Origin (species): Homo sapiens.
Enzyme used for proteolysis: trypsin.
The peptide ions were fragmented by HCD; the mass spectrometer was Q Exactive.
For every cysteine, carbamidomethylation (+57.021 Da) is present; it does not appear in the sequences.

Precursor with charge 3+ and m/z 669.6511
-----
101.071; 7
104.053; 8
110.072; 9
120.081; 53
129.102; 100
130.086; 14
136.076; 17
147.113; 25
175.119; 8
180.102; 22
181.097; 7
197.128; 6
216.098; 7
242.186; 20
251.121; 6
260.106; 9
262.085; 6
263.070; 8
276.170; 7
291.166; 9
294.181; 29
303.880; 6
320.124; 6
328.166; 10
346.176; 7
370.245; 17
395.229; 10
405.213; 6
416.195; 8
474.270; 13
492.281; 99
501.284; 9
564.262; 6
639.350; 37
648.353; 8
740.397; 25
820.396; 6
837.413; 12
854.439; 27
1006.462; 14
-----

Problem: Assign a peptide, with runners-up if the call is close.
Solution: LKQMFGN[Deamidated]ADM[Oxidation]NTFPTFK [0.98]

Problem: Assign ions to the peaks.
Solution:
ion	m/z
imm Q	101.071
imm M	104.053
imm F	120.081
y1-H2O	129.102
y1-NH3	130.086
y1	147.113
NT internal	216.098
b2	242.186
QM internal	260.106
M[Oxidation]N internal	262.085
DM[Oxidation] internal	263.070
y2-H2O	276.170
y2	294.181
FGN[Deamidated] internal	320.124
TFP-H2O internal	328.166
TFP internal	346.176
b3	370.245
y3	395.229
y4-H2O	474.270
y4	492.281
b4	501.284
y5	639.350
b5	648.353
y6	740.397
b7	820.396
y7-NH3	837.413
y7	854.439
b9	1006.462

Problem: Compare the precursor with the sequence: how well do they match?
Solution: Using the theoretical m/z of 669.6499, one obtains an error of +1.8 ppm.

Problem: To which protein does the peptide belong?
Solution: ATP synthase peripheral stalk subunit F6, mitochondrial (ATP5PF, P18859), residues 78 to 94.

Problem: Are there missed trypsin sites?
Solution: Count: 1. Location: after K2.